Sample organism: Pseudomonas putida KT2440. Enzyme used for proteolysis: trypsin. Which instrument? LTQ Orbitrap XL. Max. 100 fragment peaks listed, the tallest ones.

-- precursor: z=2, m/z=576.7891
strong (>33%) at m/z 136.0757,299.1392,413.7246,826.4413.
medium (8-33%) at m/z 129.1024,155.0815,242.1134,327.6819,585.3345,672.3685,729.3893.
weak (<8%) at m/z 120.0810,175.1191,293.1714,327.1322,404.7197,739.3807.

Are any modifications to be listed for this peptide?
No modifications to list.

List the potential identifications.
YYPGSPELAR
Match confidence: very high, 99%
Competing matches: none in contention

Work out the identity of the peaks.
* 175.1191 = y_1
* 585.3345 = y_5
* 293.1714 = y_5++
* 672.3685 = y_6
* 729.3893 = y_7
* 826.4413 = y_8
* 413.7246 = y_8++
* 327.1322 = b_2
* 327.6819 = y_6-H2O++
* 404.7197 = y_8-H2O++
* 299.1392 = a_2
* 155.0815 = internal-PG
* 242.1134 = internal-PGS
* 136.0757 = Y immonium